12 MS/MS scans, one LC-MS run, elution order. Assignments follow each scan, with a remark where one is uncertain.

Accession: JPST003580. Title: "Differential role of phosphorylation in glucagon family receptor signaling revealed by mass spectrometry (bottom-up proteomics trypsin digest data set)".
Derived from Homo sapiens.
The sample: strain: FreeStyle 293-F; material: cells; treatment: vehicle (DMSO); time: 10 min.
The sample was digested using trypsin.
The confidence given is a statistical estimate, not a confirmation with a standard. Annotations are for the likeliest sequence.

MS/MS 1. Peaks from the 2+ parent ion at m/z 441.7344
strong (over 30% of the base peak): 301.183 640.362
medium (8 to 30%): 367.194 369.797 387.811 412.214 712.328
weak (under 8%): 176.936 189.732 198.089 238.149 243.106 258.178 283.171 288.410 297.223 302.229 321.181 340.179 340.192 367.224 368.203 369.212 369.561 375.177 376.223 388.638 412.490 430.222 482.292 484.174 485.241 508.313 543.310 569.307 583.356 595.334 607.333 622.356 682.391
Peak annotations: none made
Call: no peptide assigned

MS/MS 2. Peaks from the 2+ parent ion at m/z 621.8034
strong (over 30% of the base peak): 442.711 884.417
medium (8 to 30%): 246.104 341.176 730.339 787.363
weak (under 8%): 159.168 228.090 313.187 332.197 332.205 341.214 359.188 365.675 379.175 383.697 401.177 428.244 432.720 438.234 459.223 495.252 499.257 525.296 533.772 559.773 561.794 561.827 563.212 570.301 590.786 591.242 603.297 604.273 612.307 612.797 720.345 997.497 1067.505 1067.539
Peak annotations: y9 = 884.417, y9++ = 442.711, y7 = 730.339, y8 = 787.363, b3 = 246.104, b4-H2O = 341.176, y7++ = 365.675, y10 = 997.497, b4 = 359.188, y10++ = 499.257, p-H2O++ = 612.797, b5-H2O = 438.234, b6-H2O = 495.252
Call: SGTLPGPGNEASR
Posterior probability: 90%
Order not shown by the fragments: S1-T3, P7-R13

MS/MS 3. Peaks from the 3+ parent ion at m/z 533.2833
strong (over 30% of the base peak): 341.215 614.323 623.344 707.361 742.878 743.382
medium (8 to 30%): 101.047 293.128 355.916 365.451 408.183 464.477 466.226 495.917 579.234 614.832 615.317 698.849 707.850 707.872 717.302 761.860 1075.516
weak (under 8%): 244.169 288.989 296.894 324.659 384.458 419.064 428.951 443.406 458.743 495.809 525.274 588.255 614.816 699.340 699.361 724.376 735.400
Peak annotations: y3 = 341.215, y12++ isotope = 743.382, y6 = 623.344, y12++ = 742.878, y11++ = 699.361
Call: LSWFQQK[+57.0215]PGQPPK
Posterior probability: 35%

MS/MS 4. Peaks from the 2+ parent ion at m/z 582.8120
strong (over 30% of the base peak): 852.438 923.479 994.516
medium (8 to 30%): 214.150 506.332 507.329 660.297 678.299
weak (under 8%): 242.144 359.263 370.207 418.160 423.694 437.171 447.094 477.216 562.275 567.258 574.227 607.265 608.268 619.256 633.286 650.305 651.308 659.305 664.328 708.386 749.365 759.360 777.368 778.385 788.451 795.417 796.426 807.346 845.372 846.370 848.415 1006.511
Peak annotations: y9 = 923.479, y10 = 994.516, y8 = 852.438, y4 = 506.332, a2 = 214.150, b4 = 370.207, b7 = 659.305, y3 = 359.263, y6 = 708.386, y7 = 795.417, y7-NH3 = 778.385
Call: [+57.0215]-IAAGSSDFLVK
Posterior probability: 85%
Order not shown by the fragments: S6-D7, L9-K11

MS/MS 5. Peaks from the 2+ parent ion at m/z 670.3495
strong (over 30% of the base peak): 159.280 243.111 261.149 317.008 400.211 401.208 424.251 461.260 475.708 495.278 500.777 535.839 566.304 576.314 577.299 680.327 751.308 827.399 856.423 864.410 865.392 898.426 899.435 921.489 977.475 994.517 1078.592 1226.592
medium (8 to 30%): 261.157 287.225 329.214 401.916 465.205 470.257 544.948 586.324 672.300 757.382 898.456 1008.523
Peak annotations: y5 = 680.327, y6 = 827.399, b5-H2O = 424.251, y4 = 566.304, y8-NH3 = 994.517, y11 = 1226.592, y7 = 898.456, b8-NH3 = 757.382
Call: LGASLAFNN[+0.9840]IYR
Posterior probability: 55%
Alternatives: LGASLAFN[+0.9840]NIYR 25%

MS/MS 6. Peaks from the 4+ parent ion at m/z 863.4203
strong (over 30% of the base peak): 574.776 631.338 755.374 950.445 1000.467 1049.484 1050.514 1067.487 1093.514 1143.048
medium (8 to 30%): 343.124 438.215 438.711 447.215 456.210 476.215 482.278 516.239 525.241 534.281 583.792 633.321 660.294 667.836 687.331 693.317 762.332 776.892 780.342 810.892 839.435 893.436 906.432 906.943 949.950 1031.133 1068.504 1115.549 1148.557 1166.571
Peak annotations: y19++ = 1000.467, y6 = 631.338, y14++ = 755.374, y21++ = 1093.514, b10-H2O = 1049.484, y18++ isotope = 950.445, y22++ = 1143.048, b10 = 1067.487, y18++ = 949.950, b3-NH3 = 343.124, b7 = 780.342, b7-H2O = 762.332, y8 = 839.435, b8 = 893.436, y17++ = 906.432, y15-NH3++ = 810.892, y5 = 534.281, b11 = 1166.571, b11-H2O = 1148.557, b6 = 693.317
Call: [+57.0215]-QSSGLYSLSSVVSVTSSSQPVTC[+57.0215]NVAHPATNTK
Posterior probability: 35%

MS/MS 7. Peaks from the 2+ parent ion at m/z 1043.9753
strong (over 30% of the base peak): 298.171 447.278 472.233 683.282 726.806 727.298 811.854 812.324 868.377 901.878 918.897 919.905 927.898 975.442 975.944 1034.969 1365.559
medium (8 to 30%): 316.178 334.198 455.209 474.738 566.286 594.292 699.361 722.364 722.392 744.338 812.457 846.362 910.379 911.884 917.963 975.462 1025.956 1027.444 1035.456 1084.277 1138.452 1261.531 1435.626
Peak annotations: p-H2O++ = 1034.969, b12 = 1365.559, y4 = 447.278, b10 = 1138.452, y3 = 334.198, y7 = 722.392, p-NH3++ = 1035.456
Call: TPQNSADC[+57.0215]TYNLSSTLTLT
Posterior probability: 60%

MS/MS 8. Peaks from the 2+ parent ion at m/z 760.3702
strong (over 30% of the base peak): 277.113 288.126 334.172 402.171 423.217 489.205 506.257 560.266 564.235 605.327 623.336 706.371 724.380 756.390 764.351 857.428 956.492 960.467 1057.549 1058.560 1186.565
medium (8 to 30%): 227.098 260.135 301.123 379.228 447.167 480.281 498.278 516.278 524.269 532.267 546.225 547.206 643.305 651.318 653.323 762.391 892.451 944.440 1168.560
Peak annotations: y11 = 1186.565, y9 = 960.467, y5 = 564.235, int(PEPVTV) = 623.336, int(PEPV) = 423.217, b5 = 560.266, int(TWN) = 402.171, b3 = 334.172, b7 = 756.390, b9 = 956.492, int(TWNS) = 489.205, b10 isotope = 1058.560, y7 = 764.351, y3 = 277.113, b10 = 1057.549, b8 = 857.428, y5-H2O = 546.225, y5-NH3 = 547.206, y11-H2O = 1168.560, int(PEPVT) = 524.269
Call: GYLPEPVTVTWNSG
Posterior probability: 99%
Order not shown by the fragments: G1-L3, P4-E5, P6-V7, N12-G14

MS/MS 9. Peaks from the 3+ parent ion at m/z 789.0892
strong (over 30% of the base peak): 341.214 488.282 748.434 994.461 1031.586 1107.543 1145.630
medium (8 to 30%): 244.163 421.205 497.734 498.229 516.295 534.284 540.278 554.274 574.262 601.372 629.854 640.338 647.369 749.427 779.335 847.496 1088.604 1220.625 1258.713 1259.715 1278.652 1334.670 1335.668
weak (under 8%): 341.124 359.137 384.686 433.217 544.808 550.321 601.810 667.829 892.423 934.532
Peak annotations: b10 = 1145.630, y10 = 1107.543, b9 = 1088.604, b11 isotope = 1259.715, b11 = 1258.713, y11 = 1220.625, y7 = 749.427, b11++ = 629.854, b9++ = 544.808
Call: QMLLFLKDVGIEDNQLGAFLT
Posterior probability: 45%

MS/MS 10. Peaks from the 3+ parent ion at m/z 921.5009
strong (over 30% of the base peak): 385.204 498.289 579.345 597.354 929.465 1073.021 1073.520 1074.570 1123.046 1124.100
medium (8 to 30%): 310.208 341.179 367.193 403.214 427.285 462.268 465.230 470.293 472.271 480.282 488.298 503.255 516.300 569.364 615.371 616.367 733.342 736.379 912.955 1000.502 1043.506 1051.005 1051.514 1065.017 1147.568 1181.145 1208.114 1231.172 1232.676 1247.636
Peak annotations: y19++ = 1074.570, b5-H2O = 498.289, y8 = 929.465, y20++ = 1124.100, b6-H2O = 597.354, b4-H2O = 385.204, b4 = 403.214, b5 = 516.300, y10 = 1147.568, y9 = 1000.502, y6 = 733.342, b6 = 615.371, y22++ = 1231.172, int(LVP) = 310.208, y16++ = 912.955, y8++ = 465.230, y4 = 503.255
Call: STLTLVPLLGVH[+57.0215]EVVFAPVTEEQAR
Posterior probability: 20%
Alternatives: STLTLVPLLGVHE[+57.0215]VVFAPVTEEQAR 15%

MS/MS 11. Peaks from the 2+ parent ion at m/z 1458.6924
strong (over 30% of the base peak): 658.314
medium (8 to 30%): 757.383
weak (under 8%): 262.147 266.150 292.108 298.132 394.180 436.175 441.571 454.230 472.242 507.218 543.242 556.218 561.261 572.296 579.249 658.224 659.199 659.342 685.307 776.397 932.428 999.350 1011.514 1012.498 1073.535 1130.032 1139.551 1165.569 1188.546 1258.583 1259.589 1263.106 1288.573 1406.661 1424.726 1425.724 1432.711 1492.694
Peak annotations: y6 = 658.314, y7 = 757.383, b11 = 1011.514, y14 = 1492.694, y5 = 561.261, b12 = 1139.551, b14 = 1424.726, y12 isotope = 1259.589, y12 = 1258.583, int(PPAST) = 454.230, b8 = 685.307, b6 = 543.242, int(PPA) = 266.150
Call: GSTPEAAAQVVQWVSFADSDIVPPASTW
Posterior probability: 90%
Order not shown by the fragments: G1-A6, Q9-V11, W13-V14, S15-F16, A17-I21, P24-W28

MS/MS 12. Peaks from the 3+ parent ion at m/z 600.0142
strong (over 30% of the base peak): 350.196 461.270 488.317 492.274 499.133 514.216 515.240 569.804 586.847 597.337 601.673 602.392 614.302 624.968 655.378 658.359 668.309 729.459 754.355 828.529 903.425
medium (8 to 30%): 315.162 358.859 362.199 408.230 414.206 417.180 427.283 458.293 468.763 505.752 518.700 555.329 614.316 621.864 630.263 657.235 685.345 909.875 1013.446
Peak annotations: y6 = 729.459, y4 = 488.317, b4 = 515.240, y7 = 828.529, b5 = 614.316, b6 = 685.345
Call: [+57.0215]-LNTEVASVVVQLLSIR
Posterior probability: 40%